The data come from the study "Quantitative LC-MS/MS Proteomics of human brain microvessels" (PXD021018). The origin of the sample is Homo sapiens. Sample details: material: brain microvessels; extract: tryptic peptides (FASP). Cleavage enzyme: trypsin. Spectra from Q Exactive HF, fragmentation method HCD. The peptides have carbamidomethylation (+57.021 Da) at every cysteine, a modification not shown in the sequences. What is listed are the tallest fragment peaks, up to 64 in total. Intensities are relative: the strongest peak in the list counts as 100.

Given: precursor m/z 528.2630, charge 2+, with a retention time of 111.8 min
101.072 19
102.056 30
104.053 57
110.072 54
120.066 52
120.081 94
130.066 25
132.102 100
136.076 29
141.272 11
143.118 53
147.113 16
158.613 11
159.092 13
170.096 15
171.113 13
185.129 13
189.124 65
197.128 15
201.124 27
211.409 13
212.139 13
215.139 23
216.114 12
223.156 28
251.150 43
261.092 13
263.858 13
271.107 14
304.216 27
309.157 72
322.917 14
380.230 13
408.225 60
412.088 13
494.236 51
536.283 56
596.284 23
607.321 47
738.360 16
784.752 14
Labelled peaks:
132.102,y(1)
189.124,y(2)
104.053,imm. M
110.072,imm. H
494.236,b(4)
607.321,b(5)
251.150,b(2)
102.056,imm. E
223.156,a(2)
101.072,imm. Q
738.360,b(6)
171.113,y(2)-18
Candidate sequences: {"HLQDLMEGL": 0.99}
Modified residues: none
Error: -0.3 ppm
Bond coverage: 6 of 8
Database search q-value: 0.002
Protein: DNA topoisomerase 1 (TOP1, P11387)
Location: 576-584
Organism: Homo sapiens
Cleavage: one end was not made by the enzyme